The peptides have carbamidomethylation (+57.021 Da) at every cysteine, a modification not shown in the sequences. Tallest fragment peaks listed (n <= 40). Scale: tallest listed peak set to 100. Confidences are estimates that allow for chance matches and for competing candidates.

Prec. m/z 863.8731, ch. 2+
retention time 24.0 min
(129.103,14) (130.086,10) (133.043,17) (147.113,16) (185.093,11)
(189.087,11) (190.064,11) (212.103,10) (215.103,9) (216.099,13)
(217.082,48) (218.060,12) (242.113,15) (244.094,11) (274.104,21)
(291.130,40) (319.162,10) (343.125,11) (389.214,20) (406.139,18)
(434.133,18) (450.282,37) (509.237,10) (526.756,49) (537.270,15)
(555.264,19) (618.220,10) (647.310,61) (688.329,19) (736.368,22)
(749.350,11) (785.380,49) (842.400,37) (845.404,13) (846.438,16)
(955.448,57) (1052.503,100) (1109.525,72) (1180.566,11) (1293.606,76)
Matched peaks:
y1 +K 147.113
y4 +GGQ 389.214
y7 +P(ox)GE 688.329
y8 +P 785.380
y9 +G 842.400
y10 +P(ox) 955.448
y11 +P 1052.503
y11^2+ 526.756
y12 +G 1109.525
y12^2+ 555.264
y13 +A 1180.566
y14 +P(ox) 1293.606
y14^2+ 647.310
b2 +SE 217.082
b3 +G 274.104
b4 +C 434.133
b6 +P(ox)A 618.220
y1-H2O 129.103
y1-NH3 130.086
a2 189.087
a4 406.139
int. P(ox)A 185.093
int. GC-CO 190.064
int. GC 218.060
int. P(ox)AG 242.113
int. GEG 244.094
int. P(ox)AGPP(ox)G 509.237
immonium C(cam) 133.043
Matches:
- SEGCP(ox)AGPP(ox)GPP(ox)GEGGQK (confidence 0.75)

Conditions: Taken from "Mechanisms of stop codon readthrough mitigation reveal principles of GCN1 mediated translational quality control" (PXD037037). Species in the dataset: Caenorhabditis elegans and Homo sapiens. Digestion of the proteins employed trypsin. Recorded with HCD fragmentation (instrument: Q Exactive HF).